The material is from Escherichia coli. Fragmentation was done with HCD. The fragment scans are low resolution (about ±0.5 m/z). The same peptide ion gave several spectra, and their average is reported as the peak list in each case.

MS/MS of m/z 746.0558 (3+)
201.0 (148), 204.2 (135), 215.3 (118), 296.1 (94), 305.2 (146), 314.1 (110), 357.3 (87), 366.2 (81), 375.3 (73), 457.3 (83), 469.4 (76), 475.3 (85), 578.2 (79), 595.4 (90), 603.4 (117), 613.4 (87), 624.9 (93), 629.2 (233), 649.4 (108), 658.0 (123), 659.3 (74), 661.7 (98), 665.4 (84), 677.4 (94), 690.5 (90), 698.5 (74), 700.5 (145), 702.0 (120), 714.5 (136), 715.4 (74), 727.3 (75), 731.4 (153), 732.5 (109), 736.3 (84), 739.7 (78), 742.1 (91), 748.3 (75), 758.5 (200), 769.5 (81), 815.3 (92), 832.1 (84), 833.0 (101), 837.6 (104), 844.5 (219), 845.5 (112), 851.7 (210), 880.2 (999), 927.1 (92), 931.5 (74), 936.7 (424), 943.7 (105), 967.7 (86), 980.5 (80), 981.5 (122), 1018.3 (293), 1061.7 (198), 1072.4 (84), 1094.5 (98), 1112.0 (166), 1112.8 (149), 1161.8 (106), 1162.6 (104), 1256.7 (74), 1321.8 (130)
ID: IVLM[+15.9949]GFSSEPSEVIQQGITGK (firm)
Molecular formula: C98H162N24O33S; Intensity explained: 22%; Bond coverage: 9 of 20; Order not shown by the fragments: I1-F6, S7-E9, P10-E12, G17-I18, G20-K21
Annotation: y12++ at 629.2; y8+ at 844.5; y7+ at 731.4; y3+ at 305.2; y2+ at 204.2; y6+ at 603.4; y8+ iso1 at 845.5; a6+ at 649.4; y9+ at 943.7; b6+ at 677.4; y5+ at 475.3; y7++ at 366.2; b9+ at 980.5; b6-H2O+ at 659.3; y12+ at 1256.7